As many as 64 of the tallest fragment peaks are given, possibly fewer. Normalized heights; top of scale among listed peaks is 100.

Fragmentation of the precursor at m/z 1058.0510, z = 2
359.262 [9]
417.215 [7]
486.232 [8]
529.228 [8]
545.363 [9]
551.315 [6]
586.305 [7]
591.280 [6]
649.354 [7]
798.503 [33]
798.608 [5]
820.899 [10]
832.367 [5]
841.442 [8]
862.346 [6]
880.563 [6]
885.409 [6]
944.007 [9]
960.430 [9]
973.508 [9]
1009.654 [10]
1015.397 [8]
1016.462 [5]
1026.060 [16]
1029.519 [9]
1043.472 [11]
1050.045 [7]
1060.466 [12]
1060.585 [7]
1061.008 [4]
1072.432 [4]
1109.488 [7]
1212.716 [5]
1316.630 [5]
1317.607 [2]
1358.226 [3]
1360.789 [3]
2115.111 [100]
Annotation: prec at 2115.111; y8 at 798.503; prec-CH4SO++ at 1026.060; y5 at 545.363; y3 at 359.262; b11 at 960.430; y17-H2O++ at 841.442; internal PLPGVS at 551.315; b10-H2O at 885.409; b9 at 832.367; y12 at 1212.716; b14 at 1317.607
Candidate: AVSGTVSDN(+0.98)AGM(+15.99)PLPGVSVLVK
Probability: 0.75
Alternative assignments: none close

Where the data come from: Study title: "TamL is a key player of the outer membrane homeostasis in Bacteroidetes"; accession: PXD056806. The origin of the sample is Flavobacterium johnsoniae. The proteins were cleaved with trypsin. The mass spectrometer was timsTOF Pro.